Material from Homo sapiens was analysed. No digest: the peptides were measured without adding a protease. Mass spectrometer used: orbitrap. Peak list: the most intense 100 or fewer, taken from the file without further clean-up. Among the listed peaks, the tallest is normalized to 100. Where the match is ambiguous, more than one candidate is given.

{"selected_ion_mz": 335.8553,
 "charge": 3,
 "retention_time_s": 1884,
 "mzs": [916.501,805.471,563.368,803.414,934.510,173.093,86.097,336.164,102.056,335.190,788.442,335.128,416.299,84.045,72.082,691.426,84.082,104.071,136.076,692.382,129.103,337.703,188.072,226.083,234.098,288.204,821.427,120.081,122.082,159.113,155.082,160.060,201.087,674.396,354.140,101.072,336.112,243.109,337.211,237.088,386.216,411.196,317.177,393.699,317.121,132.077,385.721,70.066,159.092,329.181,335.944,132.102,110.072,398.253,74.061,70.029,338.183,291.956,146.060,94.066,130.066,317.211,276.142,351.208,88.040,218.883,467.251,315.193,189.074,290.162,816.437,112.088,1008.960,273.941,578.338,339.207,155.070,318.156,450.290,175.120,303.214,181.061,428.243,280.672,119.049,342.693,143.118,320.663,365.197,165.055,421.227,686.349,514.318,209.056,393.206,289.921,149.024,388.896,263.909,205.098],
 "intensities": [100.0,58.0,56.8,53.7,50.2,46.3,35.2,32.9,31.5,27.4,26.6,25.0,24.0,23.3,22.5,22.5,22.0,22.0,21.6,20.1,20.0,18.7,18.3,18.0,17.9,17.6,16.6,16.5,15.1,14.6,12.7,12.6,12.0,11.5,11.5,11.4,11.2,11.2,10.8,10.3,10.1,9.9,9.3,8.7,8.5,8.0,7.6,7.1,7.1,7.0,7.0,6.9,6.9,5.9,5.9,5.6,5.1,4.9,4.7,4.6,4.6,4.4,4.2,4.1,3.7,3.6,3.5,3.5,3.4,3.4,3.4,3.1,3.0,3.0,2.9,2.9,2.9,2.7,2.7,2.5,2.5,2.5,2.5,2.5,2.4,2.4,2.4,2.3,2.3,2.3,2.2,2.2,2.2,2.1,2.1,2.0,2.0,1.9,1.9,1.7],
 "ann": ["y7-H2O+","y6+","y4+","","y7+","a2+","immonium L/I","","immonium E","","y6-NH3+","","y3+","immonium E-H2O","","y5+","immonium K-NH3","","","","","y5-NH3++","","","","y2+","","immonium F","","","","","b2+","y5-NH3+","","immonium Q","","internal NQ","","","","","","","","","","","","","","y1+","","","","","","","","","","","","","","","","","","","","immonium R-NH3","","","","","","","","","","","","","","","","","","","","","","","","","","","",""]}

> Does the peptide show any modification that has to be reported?
Modifications to report: none.

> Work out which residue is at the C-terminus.
L/I, that is, leucine or isoleucine.

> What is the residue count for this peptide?
8 residues.

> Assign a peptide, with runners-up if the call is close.
AENQFKRI
Est. probability: 99%

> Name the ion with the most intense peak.
The signal at m/z 916.501 corresponds to y7-H2O+, namely the last 7 residues (ENQFKRI), charge 1+ after loss of water.